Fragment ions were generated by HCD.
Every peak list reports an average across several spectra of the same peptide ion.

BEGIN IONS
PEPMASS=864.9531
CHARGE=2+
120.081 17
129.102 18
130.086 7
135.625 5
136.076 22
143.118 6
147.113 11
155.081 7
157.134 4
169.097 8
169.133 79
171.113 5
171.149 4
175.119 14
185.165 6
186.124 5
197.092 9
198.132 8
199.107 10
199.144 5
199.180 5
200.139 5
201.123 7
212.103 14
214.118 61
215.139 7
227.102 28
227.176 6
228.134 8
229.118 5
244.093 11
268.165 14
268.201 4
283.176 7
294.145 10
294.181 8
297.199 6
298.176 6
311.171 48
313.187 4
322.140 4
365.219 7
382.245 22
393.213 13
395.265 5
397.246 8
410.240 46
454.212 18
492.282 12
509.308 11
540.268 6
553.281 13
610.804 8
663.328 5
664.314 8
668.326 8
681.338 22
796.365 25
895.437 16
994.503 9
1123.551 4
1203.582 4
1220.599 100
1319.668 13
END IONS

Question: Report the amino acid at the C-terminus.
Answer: Lysine, K.

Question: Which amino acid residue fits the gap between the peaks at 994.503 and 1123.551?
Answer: The peaks are 129.048 apart, matching glutamate (E) with residue mass 129.043.

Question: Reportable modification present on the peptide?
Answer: Yes, the peptide carries deamidation on N10 and carbamidomethylation on C13.

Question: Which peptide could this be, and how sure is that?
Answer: VNPVVPEVVN[Deamidated]QVC[Carbamidomethyl]FK
ID confidence: secure, 99%

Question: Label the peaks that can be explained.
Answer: {"1220.60": "y10", "214.12": "b2", "311.17": "b3", "410.24": "b4", "227.10": "int. PE", "796.37": "y6", "681.34": "y5", "382.25": "a4", "454.21": "y3", "129.10": "y1-18", "120.08": "F immonium", "895.44": "y7", "212.10": "int. NP", "1319.67": "y11", "393.21": "b4-17", "553.28": "y4", "492.28": "b5-17", "509.31": "b5", "244.09": "int. N[Deamidated]Q", "147.11": "y1", "199.11": "int. PE-28", "294.15": "b3-17", "994.50": "y8", "197.09": "b2-17", "294.18": "y2", "664.31": "y5-17", "228.13": "int. QV", "610.80": "y10(2+)", "668.33": "int. PEVVN[Deamidated]Q", "130.09": "y1-17", "283.18": "a3", "201.12": "int. EV-28", "540.27": "int. PEVVN[Deamidated]", "229.12": "int. EV", "200.14": "int. QV-28", "199.14": "int. VV", "186.12": "a2", "171.15": "int. VV-28", "1203.58": "y10-17", "1123.55": "y9"}